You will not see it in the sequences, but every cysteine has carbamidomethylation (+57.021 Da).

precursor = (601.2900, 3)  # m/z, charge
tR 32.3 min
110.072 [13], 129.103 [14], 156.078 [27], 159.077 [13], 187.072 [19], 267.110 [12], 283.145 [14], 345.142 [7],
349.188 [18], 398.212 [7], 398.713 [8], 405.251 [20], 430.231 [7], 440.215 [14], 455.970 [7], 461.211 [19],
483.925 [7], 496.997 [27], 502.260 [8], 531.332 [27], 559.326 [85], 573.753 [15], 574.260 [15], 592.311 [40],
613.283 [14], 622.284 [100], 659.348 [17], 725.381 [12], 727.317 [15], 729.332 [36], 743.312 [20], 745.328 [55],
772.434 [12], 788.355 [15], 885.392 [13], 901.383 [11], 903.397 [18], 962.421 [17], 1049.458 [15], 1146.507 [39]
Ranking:
1. PGPPPLPPSSSGNDETPR (confidence 90%)
Share of listed intensity explained: 45% | Protein match: WAS/WASL-interacting protein family member 1 (WIPF1, O43516) | Location: 316-333 | Taxon: Homo sapiens | Observed mass: 1800.848 Da | Order taken from the database: P1-P4, P5-L6, G12-D14, E15-R18
Assigned peaks: y12²⁺ (622.284) | b6 (559.326) | y11 (1146.507) | a6 (531.332) | internal-PPPL (405.251) | b4 (349.188) | y9 (962.421) | y11²⁺ 13C (574.260) | y11²⁺ (573.753) | y7 (788.355) | y10 (1049.458) | y12-H2O²⁺ (613.283) | y4 (502.260)

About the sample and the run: The sample was obtained from Homo sapiens. Proteolysis: trypsin. For these spectra the fragmentation method was HCD.